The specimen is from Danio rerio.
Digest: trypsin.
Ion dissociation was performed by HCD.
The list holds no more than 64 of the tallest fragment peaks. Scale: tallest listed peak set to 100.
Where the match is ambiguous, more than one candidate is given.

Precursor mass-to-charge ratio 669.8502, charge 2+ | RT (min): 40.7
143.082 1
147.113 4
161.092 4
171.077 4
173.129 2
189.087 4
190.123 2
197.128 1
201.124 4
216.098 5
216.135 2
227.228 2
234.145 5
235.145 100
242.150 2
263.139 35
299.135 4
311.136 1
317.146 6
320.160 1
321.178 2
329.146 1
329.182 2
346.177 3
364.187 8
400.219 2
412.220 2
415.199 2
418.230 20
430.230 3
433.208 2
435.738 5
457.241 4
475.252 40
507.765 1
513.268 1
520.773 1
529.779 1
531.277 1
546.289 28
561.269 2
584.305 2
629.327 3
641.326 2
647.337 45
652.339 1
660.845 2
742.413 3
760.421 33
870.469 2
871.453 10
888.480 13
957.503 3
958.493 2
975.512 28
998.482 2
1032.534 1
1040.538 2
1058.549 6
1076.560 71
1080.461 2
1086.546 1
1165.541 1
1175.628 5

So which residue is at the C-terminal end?
Lysine [K].

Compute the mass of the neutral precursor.
Taking the proton mass 1.00728 off the m/z and then multiplying by 2 gives 1337.686 Da.

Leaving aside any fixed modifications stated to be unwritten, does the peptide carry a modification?
No modifications to list.

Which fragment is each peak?
147.113  y1
234.145  y2
321.178  y3
418.230  y4
475.252  y5
546.289  y6
647.337  y7
760.421  y8
888.480  y9
975.512  y10
1076.560  y11
1175.628  y12
263.139  b2
364.187  b3
216.135  y2-H2O
400.219  y4-H2O
457.241  y5-H2O
629.327  y7-H2O
742.413  y8-H2O
870.469  y9-H2O
871.453  y9-NH3
435.738  y9-H2O 2+
957.503  y10-H2O
958.493  y10-NH3
1058.549  y11-H2O
529.779  y11-H2O 2+
346.177  b3-H2O
433.208  b4-H2O
561.269  b5-H2O
235.145  a2
660.845  p-H2O 2+
161.092  int TS-CO
171.077  int TS-H2O
173.129  int VT-CO
189.087  int TS
201.124  int VT
216.098  int SQ
242.150  int QL
299.135  int TSQ-H2O
317.146  int TSQ
329.146  int GPSS
329.182  int SQL
430.230  int TSQL

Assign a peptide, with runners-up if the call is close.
{"YVTSQLTAGPSSK": "99%"}

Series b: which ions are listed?
b2 and b3.

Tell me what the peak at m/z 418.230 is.
Assignment for m/z 418.230: y4, i.e. the last 4 residues (PSSK), charge 1+.